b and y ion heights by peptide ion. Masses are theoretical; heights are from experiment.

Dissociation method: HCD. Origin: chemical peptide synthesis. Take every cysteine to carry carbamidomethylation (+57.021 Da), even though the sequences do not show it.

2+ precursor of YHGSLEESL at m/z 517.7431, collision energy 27
BEGIN PEAKS
x 132.102 | rel_int 70 | label y1
x 219.134 | rel_int 81 | label y2
x 301.130 | rel_int 13 | label b2
x 348.177 | rel_int 5 | label y3
x 358.151 | rel_int 3 | label b3
x 408.680 | rel_int 12 | label b7²⁺
x 445.183 | rel_int 4 | label b4
x 452.196 | rel_int 11 | label b8²⁺
x 477.219 | rel_int 3 | label y4
x 558.267 | rel_int 20 | label b5
x 687.310 | rel_int 48 | label b6
x 816.352 | rel_int 100 | label b7
x 903.384 | rel_int 64 | label b8
END PEAKS

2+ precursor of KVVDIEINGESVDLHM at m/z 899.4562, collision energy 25
BEGIN PEAKS
x 228.171 | rel_int 12 | label b2
x 287.117 | rel_int 77 | label y2
x 327.239 | rel_int 22 | label b3
x 400.201 | rel_int 57 | label y3
x 442.266 | rel_int 56 | label b4
x 515.228 | rel_int 39 | label y4
x 555.350 | rel_int 28 | label b5
x 684.393 | rel_int 33 | label b6
x 699.859 | rel_int 12 | label b13²⁺
x 701.329 | rel_int 16 | label y6
x 797.477 | rel_int 37 | label b7
x 824.931 | rel_int 100 | label b15²⁺
x 835.409 | rel_int 38 | label y15²⁺
x 887.393 | rel_int 34 | label y8
x 1001.436 | rel_int 59 | label y9
x 1097.584 | rel_int 17 | label b10
x 1114.520 | rel_int 43 | label y10
x 1243.562 | rel_int 45 | label y11
x 1356.646 | rel_int 21 | label y12
x 1398.711 | rel_int 20 | label b13
x 1471.673 | rel_int 17 | label y13
x 1511.795 | rel_int 14 | label b14
END PEAKS

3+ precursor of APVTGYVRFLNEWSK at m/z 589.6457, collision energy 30
BEGIN PEAKS
x 147.113 | rel_int 5 | label y1
x 169.097 | rel_int 19 | label b2
x 234.145 | rel_int 9 | label y2
x 268.166 | rel_int 4 | label b3
x 420.224 | rel_int 5 | label y3
x 589.819 | rel_int 5 | label y9²⁺
x 663.310 | rel_int 2 | label y5
x 671.351 | rel_int 3 | label y10²⁺
x 699.862 | rel_int 25 | label y11²⁺
x 750.386 | rel_int 100 | label y12²⁺
x 799.920 | rel_int 65 | label y13²⁺
x 848.446 | rel_int 12 | label y14²⁺
END PEAKS

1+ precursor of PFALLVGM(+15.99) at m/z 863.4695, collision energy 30
BEGIN PEAKS
x 166.053 | rel_int 3 | label y1
x 223.075 | rel_int 17 | label y2
x 245.128 | rel_int 19 | label b2
x 316.166 | rel_int 87 | label b3
x 322.143 | rel_int 10 | label y3
x 429.250 | rel_int 100 | label b4
x 435.227 | rel_int 9 | label y4
x 542.334 | rel_int 73 | label b5
x 548.311 | rel_int 5 | label y5
x 641.402 | rel_int 22 | label b6
x 698.424 | rel_int 4 | label b7
END PEAKS

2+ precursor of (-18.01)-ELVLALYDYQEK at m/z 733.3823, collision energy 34
BEGIN PEAKS
x 147.113 | rel_int 5 | label y1
x 225.123 | rel_int 3 | label b2
x 276.155 | rel_int 13 | label y2
x 324.192 | rel_int 82 | label b3
x 404.214 | rel_int 17 | label y3
x 437.276 | rel_int 100 | label b4
x 479.729 | rel_int 1 | label y7²⁺
x 508.313 | rel_int 49 | label b5
x 567.277 | rel_int 42 | label y4
x 621.397 | rel_int 3 | label b6
x 682.304 | rel_int 37 | label y5
x 845.368 | rel_int 77 | label y6
x 958.452 | rel_int 60 | label y7
x 1029.489 | rel_int 52 | label y8
x 1142.573 | rel_int 10 | label y9
END PEAKS

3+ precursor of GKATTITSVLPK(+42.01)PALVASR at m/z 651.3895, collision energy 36
BEGIN PEAKS
x 175.119 | rel_int 5 | label y1
x 186.124 | rel_int 2 | label b2
x 333.188 | rel_int 3 | label y3
x 357.219 | rel_int 4 | label y7²⁺
x 432.257 | rel_int 5 | label y4
x 442.272 | rel_int 4 | label y8²⁺
x 459.256 | rel_int 1 | label b5
x 490.798 | rel_int 13 | label y9²⁺
x 545.341 | rel_int 8 | label y5
x 572.340 | rel_int 5 | label b6
x 616.378 | rel_int 7 | label y6
x 673.388 | rel_int 2 | label b7
x 713.430 | rel_int 100 | label y7
x 760.420 | rel_int 6 | label b8
x 859.488 | rel_int 8 | label b9
x 883.536 | rel_int 5 | label y8
x 972.572 | rel_int 7 | label b10
x 980.589 | rel_int 66 | label y9
x 1093.673 | rel_int 2 | label y10
END PEAKS

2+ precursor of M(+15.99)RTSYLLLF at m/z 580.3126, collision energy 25
BEGIN PEAKS
x 166.086 | rel_int 11 | label y1
x 279.170 | rel_int 23 | label y2
x 384.689 | rel_int 10 | label b6²⁺
x 441.231 | rel_int 24 | label b7²⁺
x 497.773 | rel_int 6 | label b8²⁺
x 655.287 | rel_int 5 | label b5
x 768.371 | rel_int 38 | label b6
x 881.455 | rel_int 100 | label b7
x 994.539 | rel_int 15 | label b8
END PEAKS

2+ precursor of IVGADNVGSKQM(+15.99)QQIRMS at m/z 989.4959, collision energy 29
BEGIN PEAKS
x 213.160 | rel_int 18 | label b2
x 270.181 | rel_int 22 | label b3
x 393.191 | rel_int 49 | label y3
x 506.276 | rel_int 22 | label y4
x 570.288 | rel_int 33 | label b6
x 634.334 | rel_int 20 | label y5
x 669.357 | rel_int 26 | label b7
x 761.877 | rel_int 59 | label y13²⁺
x 762.393 | rel_int 38 | label y6
x 819.390 | rel_int 21 | label y14²⁺
x 854.909 | rel_int 13 | label y15²⁺
x 871.454 | rel_int 19 | label b16²⁺
x 883.420 | rel_int 100 | label y16²⁺
x 909.428 | rel_int 20 | label y7
x 932.954 | rel_int 43 | label y17²⁺
x 936.975 | rel_int 27 | label b17²⁺
x 1037.487 | rel_int 42 | label y8
x 1069.564 | rel_int 20 | label b11
x 1165.582 | rel_int 14 | label y9
x 1252.614 | rel_int 35 | label y10
x 1309.635 | rel_int 89 | label y11
x 1408.703 | rel_int 14 | label y12
END PEAKS

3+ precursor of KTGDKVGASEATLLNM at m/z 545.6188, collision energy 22
BEGIN PEAKS
x 150.058 | rel_int 25 | label y1
x 264.101 | rel_int 35 | label y2
x 377.185 | rel_int 4 | label y3
x 490.269 | rel_int 2 | label y4
x 522.770 | rel_int 2 | label b11²⁺
x 573.293 | rel_int 23 | label b12²⁺
x 629.362 | rel_int 2 | label b6
x 629.836 | rel_int 100 | label b13²⁺
x 686.383 | rel_int 58 | label b7
x 743.399 | rel_int 43 | label b15²⁺
x 757.420 | rel_int 1 | label b8
END PEAKS

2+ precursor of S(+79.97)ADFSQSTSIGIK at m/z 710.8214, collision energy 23
BEGIN PEAKS
x 147.113 | rel_int 21 | label y1
x 239.043 | rel_int 16 | label b2
x 260.197 | rel_int 4 | label y2
x 317.218 | rel_int 34 | label y3
x 354.070 | rel_int 37 | label b3
x 430.302 | rel_int 8 | label y4
x 460.756 | rel_int 3 | label y9²⁺
x 501.138 | rel_int 10 | label b4
x 517.334 | rel_int 12 | label y5
x 534.290 | rel_int 20 | label y10²⁺
x 588.170 | rel_int 8 | label b5
x 591.804 | rel_int 8 | label y11²⁺
x 618.382 | rel_int 18 | label y6
x 705.414 | rel_int 58 | label y7
x 833.473 | rel_int 46 | label y8
x 920.505 | rel_int 100 | label y9
x 1067.573 | rel_int 64 | label y10
x 1182.600 | rel_int 13 | label y11
x 1274.530 | rel_int 5 | label b12
END PEAKS